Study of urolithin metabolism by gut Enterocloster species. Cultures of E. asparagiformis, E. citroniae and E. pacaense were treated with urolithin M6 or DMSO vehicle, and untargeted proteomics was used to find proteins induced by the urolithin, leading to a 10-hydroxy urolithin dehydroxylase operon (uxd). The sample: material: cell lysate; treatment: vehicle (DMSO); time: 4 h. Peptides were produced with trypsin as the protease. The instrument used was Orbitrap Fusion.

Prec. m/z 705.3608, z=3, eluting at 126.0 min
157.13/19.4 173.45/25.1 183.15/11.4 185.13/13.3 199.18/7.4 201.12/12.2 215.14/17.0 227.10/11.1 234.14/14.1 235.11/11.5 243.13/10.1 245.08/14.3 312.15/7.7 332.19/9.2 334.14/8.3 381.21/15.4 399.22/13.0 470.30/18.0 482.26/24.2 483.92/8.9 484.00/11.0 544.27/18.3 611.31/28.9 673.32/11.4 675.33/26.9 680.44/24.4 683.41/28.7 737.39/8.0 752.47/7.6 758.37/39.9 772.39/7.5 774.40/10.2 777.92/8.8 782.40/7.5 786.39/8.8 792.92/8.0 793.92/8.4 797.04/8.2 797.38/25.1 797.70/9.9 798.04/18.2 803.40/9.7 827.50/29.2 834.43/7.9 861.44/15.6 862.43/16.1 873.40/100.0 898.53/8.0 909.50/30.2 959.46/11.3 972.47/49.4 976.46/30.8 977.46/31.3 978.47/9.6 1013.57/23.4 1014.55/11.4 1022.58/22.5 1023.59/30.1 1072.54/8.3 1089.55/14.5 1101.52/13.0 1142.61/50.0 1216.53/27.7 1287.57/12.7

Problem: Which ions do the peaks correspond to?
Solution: 234.14 y2 +SK, 381.21 y3 +F, 482.26 y4 +T, 611.31 y5 +E, 758.37 y6 +F, 873.40 y7 +D, 972.47 y8 +V, 1101.52 y9 +E, 1216.53 y10 +D, 1287.57 y11 +A, 470.30 b4, 680.44 b6 +PL, 827.50 b7 +F, 898.53 b8 +A, 1013.57 b9 +D, 1142.61 b10 +E, 215.14 IE-CO internal, 227.10 EP internal, 235.11 FS internal, 243.13 IE internal, 245.08 DE internal, 334.14 FAD internal, 544.27 PLFAD internal, 673.32 PLFADE internal

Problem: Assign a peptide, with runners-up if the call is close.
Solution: VKIEPLFADEVDFETFSK
Match confidence: 99%
Other possibilities: none

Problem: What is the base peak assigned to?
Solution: Peak m/z 873.40 -> y7: the last 7 residues (DFETFSK), charge 1+.

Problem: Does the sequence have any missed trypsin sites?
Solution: Yes, 1: after K2.

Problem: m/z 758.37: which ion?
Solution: Ion y6 is the peak at m/z 758.37: the last 6 residues (FETFSK), charge 1+.